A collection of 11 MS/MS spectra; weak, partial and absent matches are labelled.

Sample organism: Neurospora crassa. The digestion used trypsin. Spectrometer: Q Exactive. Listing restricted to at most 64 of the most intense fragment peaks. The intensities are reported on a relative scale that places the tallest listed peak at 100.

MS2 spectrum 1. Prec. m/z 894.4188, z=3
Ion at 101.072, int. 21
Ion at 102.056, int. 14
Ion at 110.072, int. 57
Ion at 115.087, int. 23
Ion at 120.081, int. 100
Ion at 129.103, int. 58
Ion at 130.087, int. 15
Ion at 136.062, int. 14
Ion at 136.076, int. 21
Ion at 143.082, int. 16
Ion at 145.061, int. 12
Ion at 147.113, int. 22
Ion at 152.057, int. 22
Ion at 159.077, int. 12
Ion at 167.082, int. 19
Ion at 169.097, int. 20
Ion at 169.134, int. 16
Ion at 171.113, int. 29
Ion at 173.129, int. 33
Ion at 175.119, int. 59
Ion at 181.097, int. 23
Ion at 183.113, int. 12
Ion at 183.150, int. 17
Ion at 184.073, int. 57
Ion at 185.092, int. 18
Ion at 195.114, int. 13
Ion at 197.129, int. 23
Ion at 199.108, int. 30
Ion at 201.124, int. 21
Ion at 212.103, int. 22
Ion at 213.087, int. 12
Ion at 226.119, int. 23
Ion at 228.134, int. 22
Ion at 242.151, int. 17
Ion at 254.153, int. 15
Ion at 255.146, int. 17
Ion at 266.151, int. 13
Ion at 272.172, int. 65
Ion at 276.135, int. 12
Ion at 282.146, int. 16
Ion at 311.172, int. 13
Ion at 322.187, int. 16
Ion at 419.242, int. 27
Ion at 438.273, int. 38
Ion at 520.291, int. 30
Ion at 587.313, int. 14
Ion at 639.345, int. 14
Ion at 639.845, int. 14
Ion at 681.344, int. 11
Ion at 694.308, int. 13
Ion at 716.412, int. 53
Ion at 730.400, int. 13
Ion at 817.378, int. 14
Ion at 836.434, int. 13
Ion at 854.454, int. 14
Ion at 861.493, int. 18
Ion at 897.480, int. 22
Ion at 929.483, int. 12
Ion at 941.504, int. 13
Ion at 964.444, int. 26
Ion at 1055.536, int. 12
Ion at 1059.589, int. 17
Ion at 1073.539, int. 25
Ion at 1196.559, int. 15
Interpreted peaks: immonium F at 120.081 | y2 at 272.172 | y1 at 175.119 | immonium H at 110.072 | y6 at 716.412 | y4 at 520.291 | y3 at 419.242 | y11-H3PO4 at 1073.539 | y2-NH3 at 255.146 | int. LAH at 322.187 | b13 at 1196.559 | b2 at 145.061 | y9-H3PO4 at 929.483
What it could be:
1. GSDGATLAHDLSALSLGSGSS[Phospho]PVTFPR isolated at M+1 - tentative
2. GSDGATLAHDLSALSLGSGS[Phospho]SPVTFPR isolated at M+1 - speculative
3. GSDGATLAHDLSALSLGS[Phospho]GSSPVTFPR isolated at M+1 - speculative
The site of the modification is ambiguous.

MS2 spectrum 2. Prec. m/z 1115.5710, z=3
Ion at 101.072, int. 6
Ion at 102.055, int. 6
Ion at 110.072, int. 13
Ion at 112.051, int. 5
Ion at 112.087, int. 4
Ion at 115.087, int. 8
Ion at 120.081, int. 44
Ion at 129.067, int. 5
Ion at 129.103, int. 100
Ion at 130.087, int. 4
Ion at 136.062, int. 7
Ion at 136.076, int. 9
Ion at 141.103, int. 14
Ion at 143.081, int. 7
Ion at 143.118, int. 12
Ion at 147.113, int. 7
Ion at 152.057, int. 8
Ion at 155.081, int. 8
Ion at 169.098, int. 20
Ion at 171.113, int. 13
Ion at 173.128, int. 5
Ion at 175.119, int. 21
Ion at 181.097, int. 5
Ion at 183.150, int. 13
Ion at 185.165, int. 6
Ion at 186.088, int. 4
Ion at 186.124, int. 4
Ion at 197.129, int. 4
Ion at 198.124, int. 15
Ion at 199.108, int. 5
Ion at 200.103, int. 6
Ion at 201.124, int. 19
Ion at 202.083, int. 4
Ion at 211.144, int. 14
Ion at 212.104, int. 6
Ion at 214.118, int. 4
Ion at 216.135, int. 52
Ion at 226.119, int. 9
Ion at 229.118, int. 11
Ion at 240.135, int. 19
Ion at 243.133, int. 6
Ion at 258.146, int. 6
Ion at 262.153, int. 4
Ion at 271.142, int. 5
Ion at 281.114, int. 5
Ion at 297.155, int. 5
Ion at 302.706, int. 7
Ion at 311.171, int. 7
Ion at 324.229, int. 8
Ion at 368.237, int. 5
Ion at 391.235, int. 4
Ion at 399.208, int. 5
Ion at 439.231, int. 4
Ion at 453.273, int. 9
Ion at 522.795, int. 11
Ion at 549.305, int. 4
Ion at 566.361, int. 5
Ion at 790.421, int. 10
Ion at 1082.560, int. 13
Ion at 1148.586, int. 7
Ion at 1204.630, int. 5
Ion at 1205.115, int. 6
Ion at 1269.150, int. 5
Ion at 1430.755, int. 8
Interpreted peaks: immonium F at 120.081 | y1 at 175.119 | b3-H2O at 240.135 | b2 at 171.113 | a2 at 143.118 | y9++ at 522.795 | y14-H3PO4++ at 790.421 | int. PLLE at 453.273 | y26-H3PO4++ at 1430.755 | int. PLL at 324.229 | immonium E at 102.055 | b3 at 258.146 | int. PLLEL at 566.361 | y22-H3PO4++ at 1204.630 | y23-H3PO4++ at 1269.150 | y5 at 549.305 | immonium R-NH3 at 112.087 | y2 at 262.153
What it could be:
1. GLSKPLLELMPTLGTDAFTFS[Phospho]PIRESTVSR isolated at M+1 - fair
2. GLSKPLLELMPTLGTDAFT[Phospho]FSPIRESTVSR isolated at M+1 - speculative
The site of the modification is ambiguous.

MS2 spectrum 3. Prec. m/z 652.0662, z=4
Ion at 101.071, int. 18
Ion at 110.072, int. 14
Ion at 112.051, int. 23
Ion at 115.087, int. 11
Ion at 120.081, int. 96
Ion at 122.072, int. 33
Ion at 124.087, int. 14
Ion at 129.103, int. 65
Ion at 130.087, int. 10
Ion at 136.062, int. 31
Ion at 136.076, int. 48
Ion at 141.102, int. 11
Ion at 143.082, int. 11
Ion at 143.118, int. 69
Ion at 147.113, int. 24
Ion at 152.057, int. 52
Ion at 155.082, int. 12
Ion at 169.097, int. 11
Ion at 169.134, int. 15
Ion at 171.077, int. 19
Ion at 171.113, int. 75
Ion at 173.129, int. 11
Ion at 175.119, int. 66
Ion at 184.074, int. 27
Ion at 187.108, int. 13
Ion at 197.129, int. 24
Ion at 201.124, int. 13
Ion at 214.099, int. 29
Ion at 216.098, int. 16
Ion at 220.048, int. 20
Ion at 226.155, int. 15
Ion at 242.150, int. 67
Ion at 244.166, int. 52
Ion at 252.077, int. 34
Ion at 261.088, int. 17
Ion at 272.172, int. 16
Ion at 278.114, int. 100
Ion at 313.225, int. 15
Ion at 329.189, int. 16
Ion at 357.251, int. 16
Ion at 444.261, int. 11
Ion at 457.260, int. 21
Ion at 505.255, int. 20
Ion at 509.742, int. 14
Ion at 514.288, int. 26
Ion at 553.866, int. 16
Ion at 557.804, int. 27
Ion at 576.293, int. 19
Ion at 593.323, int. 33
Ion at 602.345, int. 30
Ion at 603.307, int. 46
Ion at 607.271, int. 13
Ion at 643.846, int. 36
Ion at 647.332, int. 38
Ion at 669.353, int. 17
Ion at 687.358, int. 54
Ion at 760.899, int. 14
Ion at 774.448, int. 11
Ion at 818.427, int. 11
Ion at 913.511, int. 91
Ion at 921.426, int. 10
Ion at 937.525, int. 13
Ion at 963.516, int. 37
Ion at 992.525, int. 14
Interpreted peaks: immonium F at 120.081 | y1 at 175.119 | y14++ at 687.358 | y13++ at 643.846 | y12++ at 593.323 | y11++ at 557.804 | y10++ at 514.288 | y15++ at 760.899 | b11-H2O++ at 607.271 | y4 at 444.261
What it could be:
1. KTS[Phospho]ISANTSNFSTASPATASRPATR isolated at M+1 - speculative
2. KTSIS[Phospho]ANTSNFSTASPATASRPATR isolated at M+1 - speculative
3. KT[Phospho]SISANTSNFSTASPATASRPATR isolated at M+1 - speculative
4. KTSISANT[Phospho]SNFSTASPATASRPATR isolated at M+1 - speculative
The site of the modification is ambiguous.

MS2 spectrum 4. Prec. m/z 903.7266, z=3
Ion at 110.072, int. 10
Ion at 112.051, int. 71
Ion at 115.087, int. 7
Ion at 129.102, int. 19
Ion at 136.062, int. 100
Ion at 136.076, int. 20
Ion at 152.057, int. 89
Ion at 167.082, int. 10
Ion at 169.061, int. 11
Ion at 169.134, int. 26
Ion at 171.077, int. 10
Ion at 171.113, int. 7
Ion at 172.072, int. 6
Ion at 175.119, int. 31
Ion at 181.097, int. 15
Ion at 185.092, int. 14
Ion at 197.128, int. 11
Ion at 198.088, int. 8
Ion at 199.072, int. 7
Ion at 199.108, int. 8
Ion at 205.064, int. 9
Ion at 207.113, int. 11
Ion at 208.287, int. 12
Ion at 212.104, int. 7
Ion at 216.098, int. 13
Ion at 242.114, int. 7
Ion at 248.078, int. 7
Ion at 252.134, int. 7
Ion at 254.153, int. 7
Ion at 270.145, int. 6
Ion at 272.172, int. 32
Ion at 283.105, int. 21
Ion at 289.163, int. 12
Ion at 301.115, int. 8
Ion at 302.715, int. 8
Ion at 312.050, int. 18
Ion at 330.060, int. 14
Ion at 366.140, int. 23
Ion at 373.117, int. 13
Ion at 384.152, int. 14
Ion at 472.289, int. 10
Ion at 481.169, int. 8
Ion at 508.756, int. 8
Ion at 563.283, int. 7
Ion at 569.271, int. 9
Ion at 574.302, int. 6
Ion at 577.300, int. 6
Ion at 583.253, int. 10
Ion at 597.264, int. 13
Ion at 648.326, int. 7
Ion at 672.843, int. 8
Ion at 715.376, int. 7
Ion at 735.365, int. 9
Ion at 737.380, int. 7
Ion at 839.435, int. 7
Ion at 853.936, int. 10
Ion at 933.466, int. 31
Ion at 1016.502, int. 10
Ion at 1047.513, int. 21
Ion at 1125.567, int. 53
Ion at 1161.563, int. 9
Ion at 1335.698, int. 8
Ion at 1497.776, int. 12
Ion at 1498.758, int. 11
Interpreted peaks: y9 at 933.466 | y1 at 175.119 | y21-H3PO4++ at 1047.513 | b3-H2O at 283.105 | b4-H2O at 384.152 | b2-H2O at 169.061 | y10-H3PO4 at 1016.502 | immonium H at 110.072 | y7 at 735.365 | b3 at 301.115 | y10-H3PO4++ at 508.756 | y5 at 577.300
What it could be:
1. EGNTDPSSTSHPTSPVT[Phospho]PTSASSLDR isolated at M+1 - fair

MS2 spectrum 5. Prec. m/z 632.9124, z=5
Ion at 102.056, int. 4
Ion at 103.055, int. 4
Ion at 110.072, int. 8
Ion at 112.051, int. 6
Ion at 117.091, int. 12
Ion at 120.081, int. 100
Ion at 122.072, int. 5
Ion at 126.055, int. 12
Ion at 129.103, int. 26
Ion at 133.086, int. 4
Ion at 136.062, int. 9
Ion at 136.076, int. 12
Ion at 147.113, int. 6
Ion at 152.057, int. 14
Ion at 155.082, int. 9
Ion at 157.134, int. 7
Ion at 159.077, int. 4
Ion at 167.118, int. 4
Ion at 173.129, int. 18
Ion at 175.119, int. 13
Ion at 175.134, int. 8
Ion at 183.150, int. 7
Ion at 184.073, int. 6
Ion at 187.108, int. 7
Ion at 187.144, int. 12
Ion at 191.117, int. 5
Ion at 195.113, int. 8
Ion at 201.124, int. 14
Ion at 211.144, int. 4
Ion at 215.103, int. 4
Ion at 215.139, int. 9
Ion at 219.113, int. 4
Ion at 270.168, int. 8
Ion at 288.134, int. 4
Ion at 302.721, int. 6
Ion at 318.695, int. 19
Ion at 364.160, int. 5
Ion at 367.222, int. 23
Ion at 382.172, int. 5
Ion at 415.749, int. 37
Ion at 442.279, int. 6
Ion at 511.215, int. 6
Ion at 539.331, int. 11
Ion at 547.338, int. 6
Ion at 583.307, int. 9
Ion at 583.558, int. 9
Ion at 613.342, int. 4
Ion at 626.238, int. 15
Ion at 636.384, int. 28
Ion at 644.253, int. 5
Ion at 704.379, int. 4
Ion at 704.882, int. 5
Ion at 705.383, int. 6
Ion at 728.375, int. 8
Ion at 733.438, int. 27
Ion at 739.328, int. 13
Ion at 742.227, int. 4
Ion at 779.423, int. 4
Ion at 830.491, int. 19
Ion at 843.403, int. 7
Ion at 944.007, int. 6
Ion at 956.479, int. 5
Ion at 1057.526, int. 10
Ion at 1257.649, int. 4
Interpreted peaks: immonium F at 120.081 | y8++ at 415.749 | y6 at 636.384 | y7 at 733.438 | y7++ at 367.222 | y8 at 830.491 | y6++ at 318.695 | int. SI-CO at 173.129 | int. SI at 201.124 | y1 at 175.119 | int. IT-CO at 187.144 | y5 at 539.331 | int. IT at 215.139 | int. PP at 195.113 | y5++ at 270.168 | y18++ at 944.007 | y4 at 442.279 | int. FA-CO at 191.117 | b7-H3PO4 at 644.253 | int. PP-CO at 167.118 | int. FA at 219.113 | int. SA at 159.077 | b7 at 742.227 | y15++ at 779.423 | immonium E at 102.056
What it could be:
1. S[Phospho]SATAEDLFASITLDDRPSGSKPPPPPVAR isolated at M+1 - tentative
2. SS[Phospho]ATAEDLFASITLDDRPSGSKPPPPPVAR isolated at M+1 - speculative
3. SSAT[Phospho]AEDLFASITLDDRPSGSKPPPPPVAR isolated at M+1 - speculative
The site of the modification is ambiguous.

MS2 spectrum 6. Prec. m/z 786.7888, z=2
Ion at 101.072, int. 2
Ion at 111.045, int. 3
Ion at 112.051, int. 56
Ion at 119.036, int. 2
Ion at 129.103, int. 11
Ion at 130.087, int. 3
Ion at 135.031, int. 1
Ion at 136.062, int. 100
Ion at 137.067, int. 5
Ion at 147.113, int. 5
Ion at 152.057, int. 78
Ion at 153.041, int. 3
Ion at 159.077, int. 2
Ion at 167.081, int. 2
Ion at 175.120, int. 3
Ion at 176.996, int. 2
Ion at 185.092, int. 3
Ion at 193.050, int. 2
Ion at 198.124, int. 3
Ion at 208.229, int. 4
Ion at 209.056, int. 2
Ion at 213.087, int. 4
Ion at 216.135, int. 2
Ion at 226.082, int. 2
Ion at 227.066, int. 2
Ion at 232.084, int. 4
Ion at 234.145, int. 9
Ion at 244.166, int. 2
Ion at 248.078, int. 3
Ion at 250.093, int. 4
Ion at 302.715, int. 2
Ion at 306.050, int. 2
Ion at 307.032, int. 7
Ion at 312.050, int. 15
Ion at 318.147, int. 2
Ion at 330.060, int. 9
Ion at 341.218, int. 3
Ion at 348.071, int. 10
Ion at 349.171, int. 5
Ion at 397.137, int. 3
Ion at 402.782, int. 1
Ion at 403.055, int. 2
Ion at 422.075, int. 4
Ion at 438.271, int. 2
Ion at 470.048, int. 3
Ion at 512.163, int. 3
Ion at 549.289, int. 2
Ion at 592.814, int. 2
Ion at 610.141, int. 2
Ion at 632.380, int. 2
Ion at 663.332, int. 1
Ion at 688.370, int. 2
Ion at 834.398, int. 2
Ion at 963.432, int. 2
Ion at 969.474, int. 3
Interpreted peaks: y1-H2O at 129.103 | y2 at 234.145 | y1 at 147.113 | y3 at 349.171 | b2 at 213.087 | a2 at 185.092 | y1-NH3 at 130.087 | b5-H3PO4 at 512.163 | b4-H3PO4 at 397.137 | y5 at 549.289 | b5 at 610.141 | y8 at 834.398 | y9 at 963.432 | y2-H2O at 216.135 | y6 at 663.332
What it could be:
1. PDS[Phospho]DDEGNNSLDSK - good
Theoretical neutral mass: 1571.5625 Da

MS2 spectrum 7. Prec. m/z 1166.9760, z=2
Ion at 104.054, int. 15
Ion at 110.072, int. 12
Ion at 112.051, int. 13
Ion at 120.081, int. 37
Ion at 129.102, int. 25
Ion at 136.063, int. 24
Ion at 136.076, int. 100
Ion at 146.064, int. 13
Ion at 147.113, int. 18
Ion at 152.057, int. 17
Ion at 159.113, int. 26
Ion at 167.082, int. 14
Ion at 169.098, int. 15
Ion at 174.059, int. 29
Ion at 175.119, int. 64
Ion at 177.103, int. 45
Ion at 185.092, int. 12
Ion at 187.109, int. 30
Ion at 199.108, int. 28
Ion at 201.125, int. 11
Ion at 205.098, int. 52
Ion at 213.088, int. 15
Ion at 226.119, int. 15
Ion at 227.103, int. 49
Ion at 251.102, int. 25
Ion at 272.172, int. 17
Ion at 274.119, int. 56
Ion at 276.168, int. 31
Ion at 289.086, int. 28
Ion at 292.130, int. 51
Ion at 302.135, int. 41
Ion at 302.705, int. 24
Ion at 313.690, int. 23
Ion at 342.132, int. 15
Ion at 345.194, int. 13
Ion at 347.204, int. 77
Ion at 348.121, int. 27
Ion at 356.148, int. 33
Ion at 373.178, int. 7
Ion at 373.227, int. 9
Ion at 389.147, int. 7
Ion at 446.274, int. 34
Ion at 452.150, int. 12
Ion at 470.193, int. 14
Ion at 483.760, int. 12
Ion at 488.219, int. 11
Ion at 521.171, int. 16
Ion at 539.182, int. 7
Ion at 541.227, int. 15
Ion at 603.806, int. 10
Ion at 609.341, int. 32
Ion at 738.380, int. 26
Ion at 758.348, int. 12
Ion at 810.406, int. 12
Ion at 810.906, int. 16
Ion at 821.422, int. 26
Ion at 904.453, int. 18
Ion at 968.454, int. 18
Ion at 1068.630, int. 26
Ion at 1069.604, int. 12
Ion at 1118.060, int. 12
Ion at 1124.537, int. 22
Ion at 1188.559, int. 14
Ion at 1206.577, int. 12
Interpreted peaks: immonium Y at 136.076 | y3 at 347.204 | y1 at 175.119 | b3-H2O at 274.119 | b2 at 205.098 | b3 at 292.130 | int. PE at 227.103 | a2 at 177.103 | int. SVD at 302.135 | immonium F at 120.081 | y4 at 446.274 | int. PEE at 356.148 | y5 at 609.341 | y2 at 276.168 | int. SV at 187.109 | int. PE-CO at 199.108 | int. SV-CO at 159.113 | y6 at 738.380 | y7-H3PO4 at 821.422 | y8-H3PO4 at 968.454 | int. DP at 213.088 | int. DPE at 342.132 | int. PEENA at 541.227 | immonium M at 104.054 | int. SV-H2O at 169.098 | int. PEEN at 470.193 | int. DP-CO at 185.092 | b5-H2O at 488.219
What it could be:
1. GFSVDPEENAGYM[Oxidation]T[Phospho]EYVATR isolated at M+1 - good
Theoretical neutral mass: 2330.9403 Da

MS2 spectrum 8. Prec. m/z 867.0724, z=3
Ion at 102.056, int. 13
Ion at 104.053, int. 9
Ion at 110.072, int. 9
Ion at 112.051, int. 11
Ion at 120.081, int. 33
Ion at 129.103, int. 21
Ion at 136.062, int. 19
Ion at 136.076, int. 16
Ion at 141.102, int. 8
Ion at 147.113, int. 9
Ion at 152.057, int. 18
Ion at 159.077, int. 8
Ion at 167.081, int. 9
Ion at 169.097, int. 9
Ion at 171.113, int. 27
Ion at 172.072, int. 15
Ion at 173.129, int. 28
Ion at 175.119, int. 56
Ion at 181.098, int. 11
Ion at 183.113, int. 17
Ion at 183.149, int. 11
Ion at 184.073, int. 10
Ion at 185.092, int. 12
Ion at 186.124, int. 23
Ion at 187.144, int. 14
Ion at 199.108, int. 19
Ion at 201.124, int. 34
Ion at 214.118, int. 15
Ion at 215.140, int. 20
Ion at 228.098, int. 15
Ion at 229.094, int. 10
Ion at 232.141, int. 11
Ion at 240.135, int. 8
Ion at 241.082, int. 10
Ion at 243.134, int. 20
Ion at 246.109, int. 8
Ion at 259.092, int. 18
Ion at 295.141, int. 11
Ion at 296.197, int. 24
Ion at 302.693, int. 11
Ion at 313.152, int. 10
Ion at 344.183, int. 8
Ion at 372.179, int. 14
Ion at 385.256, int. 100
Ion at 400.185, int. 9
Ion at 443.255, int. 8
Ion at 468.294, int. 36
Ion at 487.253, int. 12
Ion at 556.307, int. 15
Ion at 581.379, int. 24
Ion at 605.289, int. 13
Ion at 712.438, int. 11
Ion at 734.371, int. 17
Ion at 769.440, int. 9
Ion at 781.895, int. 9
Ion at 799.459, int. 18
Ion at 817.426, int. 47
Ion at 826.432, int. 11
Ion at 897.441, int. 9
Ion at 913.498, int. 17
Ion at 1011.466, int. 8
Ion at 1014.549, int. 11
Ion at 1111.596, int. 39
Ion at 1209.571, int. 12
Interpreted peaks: y3 at 385.256 | y1 at 175.119 | y10-H3PO4 at 1111.596 | y4-H3PO4 at 468.294 | b2 at 201.124 | a2 at 173.129 | int. AV at 171.113 | b3-H2O at 296.197 | y5-H3PO4 at 581.379 | int. TI at 215.140 | int. IE at 243.134 | int. PT at 199.108 | int. EE at 259.092 | b2-H2O at 183.113 | y8-H3PO4 at 913.498 | int. SAS-H2O at 228.098 | int. TI-CO at 187.144 | int. IEE at 372.179 | y10++ at 605.289 | immonium E at 102.056 | int. SP at 185.092 | y10 at 1209.571 | int. PT-H2O at 181.098 | int. PTN-H2O at 295.141 | y9-H3PO4 at 1014.549 | int. EE-H2O at 241.082 | int. PTN at 313.152 | immonium M at 104.053 | int. SP-H2O at 167.081 | int. SPTN at 400.185 | b4 at 443.255 | int. TIE at 344.183 | y8 at 1011.466 | int. SAS at 246.109 | int. SA at 159.077
What it could be:
1. VTIEESASSAVN[Deamidated]GGSPTNSMLT[Phospho]PIR - fair
2. VTIEESASSAVNGGSPTNSMLT[Phospho]PIR isolated at M+1 - speculative
The extra dalton could be deamidation or an isotope peak.

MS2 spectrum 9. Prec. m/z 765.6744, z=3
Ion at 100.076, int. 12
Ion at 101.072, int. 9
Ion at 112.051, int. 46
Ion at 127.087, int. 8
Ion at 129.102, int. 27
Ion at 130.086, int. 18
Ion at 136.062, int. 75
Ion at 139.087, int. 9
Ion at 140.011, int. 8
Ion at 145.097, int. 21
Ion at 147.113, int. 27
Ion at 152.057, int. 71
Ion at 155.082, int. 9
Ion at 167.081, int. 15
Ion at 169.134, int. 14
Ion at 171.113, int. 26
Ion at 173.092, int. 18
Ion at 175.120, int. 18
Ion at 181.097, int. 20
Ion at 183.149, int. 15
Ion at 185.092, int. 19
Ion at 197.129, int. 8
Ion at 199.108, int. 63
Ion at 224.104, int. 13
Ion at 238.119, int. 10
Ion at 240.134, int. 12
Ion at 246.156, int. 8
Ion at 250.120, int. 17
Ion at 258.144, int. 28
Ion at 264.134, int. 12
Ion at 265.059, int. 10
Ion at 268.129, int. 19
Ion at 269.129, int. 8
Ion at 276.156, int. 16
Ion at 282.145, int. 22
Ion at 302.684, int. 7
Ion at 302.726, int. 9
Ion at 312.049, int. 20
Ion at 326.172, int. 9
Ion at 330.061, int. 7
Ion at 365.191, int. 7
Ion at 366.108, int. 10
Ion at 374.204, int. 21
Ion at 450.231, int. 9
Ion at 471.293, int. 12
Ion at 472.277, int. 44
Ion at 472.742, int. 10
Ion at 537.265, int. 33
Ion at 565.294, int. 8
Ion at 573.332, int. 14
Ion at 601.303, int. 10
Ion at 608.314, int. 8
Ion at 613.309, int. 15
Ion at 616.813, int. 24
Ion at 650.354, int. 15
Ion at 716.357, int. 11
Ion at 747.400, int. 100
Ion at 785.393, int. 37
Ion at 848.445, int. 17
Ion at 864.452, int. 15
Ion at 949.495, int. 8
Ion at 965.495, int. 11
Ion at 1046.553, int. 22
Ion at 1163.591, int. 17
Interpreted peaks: y7 at 747.400 | b8-H3PO4 at 785.393 | y5 at 537.265 | y10 at 1046.553 | y7++ at 374.204 | a2 at 145.097 | b2 at 173.092 | y1 at 175.120 | y8 at 848.445 | y6 at 650.354 | int. T[Phospho]PS at 366.108 | b6 at 601.303 | b2-H2O at 155.082 | y4 at 450.231 | b3-H2O at 269.129 | y11-H3PO4++ at 565.294 | y9 at 949.495 | y7-H2O++ at 365.191
What it could be:
1. ATNTGRTT[Phospho]PST[Phospho]PTTPLSSTSR isolated at M+1 - fair
2. ATNTGRT[Phospho]TPST[Phospho]PTTPLSSTSR isolated at M+1 - speculative
3. ATNTGRTTPS[Phospho]T[Phospho]PTTPLSSTSR isolated at M+1 - speculative
4. ATNTGRTT[Phospho]PS[Phospho]TPTTPLSSTSR isolated at M+1 - speculative
The site of the modification is ambiguous.

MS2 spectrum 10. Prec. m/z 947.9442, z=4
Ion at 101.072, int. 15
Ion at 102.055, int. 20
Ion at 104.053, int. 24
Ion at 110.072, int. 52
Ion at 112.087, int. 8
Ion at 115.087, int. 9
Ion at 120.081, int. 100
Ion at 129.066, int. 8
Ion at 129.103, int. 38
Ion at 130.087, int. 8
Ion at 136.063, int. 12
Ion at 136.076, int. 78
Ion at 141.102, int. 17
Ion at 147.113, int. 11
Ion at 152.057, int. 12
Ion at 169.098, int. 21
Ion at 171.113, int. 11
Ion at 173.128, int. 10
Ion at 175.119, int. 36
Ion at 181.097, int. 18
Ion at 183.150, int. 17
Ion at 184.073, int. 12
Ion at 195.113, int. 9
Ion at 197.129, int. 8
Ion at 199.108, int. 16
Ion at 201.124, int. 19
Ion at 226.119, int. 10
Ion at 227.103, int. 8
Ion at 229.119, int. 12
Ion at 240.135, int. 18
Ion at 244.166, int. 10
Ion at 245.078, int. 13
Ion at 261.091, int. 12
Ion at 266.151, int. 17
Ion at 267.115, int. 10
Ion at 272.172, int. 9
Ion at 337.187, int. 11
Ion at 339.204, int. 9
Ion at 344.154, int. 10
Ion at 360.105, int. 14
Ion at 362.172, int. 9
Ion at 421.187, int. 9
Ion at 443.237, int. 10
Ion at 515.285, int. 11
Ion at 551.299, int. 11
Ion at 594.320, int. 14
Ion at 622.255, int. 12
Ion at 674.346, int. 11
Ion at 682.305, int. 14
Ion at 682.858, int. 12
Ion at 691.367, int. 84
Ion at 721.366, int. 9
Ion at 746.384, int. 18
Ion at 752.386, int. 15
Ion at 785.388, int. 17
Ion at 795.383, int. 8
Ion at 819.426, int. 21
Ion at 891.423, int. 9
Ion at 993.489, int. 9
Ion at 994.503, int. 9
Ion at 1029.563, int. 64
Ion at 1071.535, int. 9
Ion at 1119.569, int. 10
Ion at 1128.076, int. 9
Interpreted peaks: immonium F at 120.081 | y6 at 691.367 | immonium Y at 136.076 | y9 at 1029.563 | immonium H at 110.072 | y1 at 175.119 | immonium M at 104.053 | y7 at 819.426 | int. PA at 169.098 | immonium E at 102.055 | int. IS at 201.124 | int. PAA at 240.135 | int. PT-H2O at 181.097 | int. PA-CO at 141.102 | int. PPA at 266.151 | int. PT at 199.108 | immonium Q at 101.072 | int. ME at 261.091 | int. PTYME at 622.255 | int. GI at 171.113 | int. PPAA at 337.187 | y6-NH3 at 674.346 | y9++ at 515.285 | int. QP at 226.119 | int. IS-CO at 173.128 | int. PIQ at 339.204 | b10-H2O at 993.489 | int. PTY at 362.172 | y21-H3PO4++ at 1128.076 | int. PP at 195.113 | b8-H2O at 795.383 | immonium R-NH3 at 112.087 | int. EP at 227.103
What it could be:
1. FGFGGISFPTYMEPPAAQQQTS[Phospho]PTHPIQPPGHQR isolated at M+2 - speculative
2. FGFGGISFPTY[Phospho]MEPPAAQQQTSPTHPIQPPGHQR isolated at M+2 - speculative
3. FGFGGISFPTYMEPPAAQQQT[Phospho]SPTHPIQPPGHQR isolated at M+2 - speculative
4. FGFGGIS[Phospho]FPTYMEPPAAQQQTSPTHPIQPPGHQR isolated at M+2 - speculative
The site of the modification is ambiguous.

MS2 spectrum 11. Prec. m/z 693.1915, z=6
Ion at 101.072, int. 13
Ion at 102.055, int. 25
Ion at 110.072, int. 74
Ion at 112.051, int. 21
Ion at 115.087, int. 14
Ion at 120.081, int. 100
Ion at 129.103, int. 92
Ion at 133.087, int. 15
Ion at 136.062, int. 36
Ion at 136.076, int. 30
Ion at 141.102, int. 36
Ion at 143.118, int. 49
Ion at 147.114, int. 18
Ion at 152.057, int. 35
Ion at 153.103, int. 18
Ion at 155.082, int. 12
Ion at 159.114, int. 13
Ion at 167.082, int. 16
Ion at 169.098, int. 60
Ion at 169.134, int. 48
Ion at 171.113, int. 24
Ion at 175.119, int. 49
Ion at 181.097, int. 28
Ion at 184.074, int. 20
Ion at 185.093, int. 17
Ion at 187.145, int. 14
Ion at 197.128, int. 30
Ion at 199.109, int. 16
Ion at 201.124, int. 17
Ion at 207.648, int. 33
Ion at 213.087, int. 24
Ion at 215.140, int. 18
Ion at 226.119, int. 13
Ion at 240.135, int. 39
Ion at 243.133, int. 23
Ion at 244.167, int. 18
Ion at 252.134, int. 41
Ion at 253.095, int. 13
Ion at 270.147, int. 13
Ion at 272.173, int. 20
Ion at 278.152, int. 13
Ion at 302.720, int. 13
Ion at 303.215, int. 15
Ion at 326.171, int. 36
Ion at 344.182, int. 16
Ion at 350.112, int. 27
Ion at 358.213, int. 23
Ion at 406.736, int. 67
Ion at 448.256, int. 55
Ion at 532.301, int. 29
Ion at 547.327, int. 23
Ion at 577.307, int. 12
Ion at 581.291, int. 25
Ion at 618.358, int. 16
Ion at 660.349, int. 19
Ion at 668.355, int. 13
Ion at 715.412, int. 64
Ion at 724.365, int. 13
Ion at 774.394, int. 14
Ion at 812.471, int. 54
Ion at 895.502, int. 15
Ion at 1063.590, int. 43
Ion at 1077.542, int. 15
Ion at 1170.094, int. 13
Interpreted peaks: immonium F at 120.081 | immonium H at 110.072 | y8++ at 406.736 | y7 at 715.412 | int. PA at 169.098 | y9-H3PO4++ at 448.256 | y8 at 812.471 | y1 at 175.119 | int. PV-CO at 169.134 | y11-H3PO4 at 1063.590 | int. APT-H2O at 252.134 | b2-H2O at 240.135 | int. PA-CO at 141.102 | int. IET-H2O at 326.171 | int. PV at 197.128 | y11-H3PO4++ at 532.301 | int. PT-H2O at 181.097 | int. PAT[Phospho] at 350.112 | y11++ at 581.291 | a1 at 102.055 | int. DP at 213.087 | int. PT-CO at 171.113 | y5 at 547.327 | y7++ at 358.213 | int. IE at 243.133 | int. TI at 215.140 | int. PS at 185.093 | int. IS at 201.124 | int. IET at 344.182 | int. PT at 199.109 | int. PS-H2O at 167.082 | y6 at 618.358 | y9-H3PO4 at 895.502 | b20-NH3++ at 1077.542 | int. TI-CO at 187.145 | int. APT at 270.147 | int. HD at 253.095 | b20+++ at 724.365 | b22++ at 1170.094
What it could be:
1. EKVDLFVHDPSEPAISHAPTPAPVIETIPAT[Phospho]PPASSVVR isolated at M+2 - tentative